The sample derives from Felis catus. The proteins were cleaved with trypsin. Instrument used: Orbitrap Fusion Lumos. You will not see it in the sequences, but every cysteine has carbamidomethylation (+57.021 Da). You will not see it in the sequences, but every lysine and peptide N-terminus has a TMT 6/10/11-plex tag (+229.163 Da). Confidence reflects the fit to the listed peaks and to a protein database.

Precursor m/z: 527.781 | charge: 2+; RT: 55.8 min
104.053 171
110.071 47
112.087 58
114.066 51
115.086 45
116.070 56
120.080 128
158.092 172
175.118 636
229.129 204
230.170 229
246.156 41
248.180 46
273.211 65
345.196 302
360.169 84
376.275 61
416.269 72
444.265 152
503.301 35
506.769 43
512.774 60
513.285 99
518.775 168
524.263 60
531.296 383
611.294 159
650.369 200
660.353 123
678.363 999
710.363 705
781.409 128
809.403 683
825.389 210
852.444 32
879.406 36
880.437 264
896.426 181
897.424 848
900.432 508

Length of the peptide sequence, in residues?
7 residues in total.

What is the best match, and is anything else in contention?
DVSFMAR [firm]

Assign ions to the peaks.
104.053 imm. M | 112.087 imm. R-NH3 | 120.080 imm. F | 158.092 y1-NH3 | 175.118 y1 | 229.129 y2-NH3 | 230.170 whole tag | 246.156 y2 | 345.196 b1 | 360.169 y3-NH3 | 416.269 a2 | 444.265 b2 | 503.301 a3 | 513.285 b3-H2O | 518.775 precursor-H2O²⁺ | 524.263 y4 | 531.296 b3 | 611.294 y5 | 650.369 a4 | 660.353 b4-H2O | 678.363 b4 | 710.363 y6 | 781.409 a5 | 809.403 b5 | 852.444 a6 | 880.437 b6

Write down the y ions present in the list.
y1, y2, y4, y5 and y6.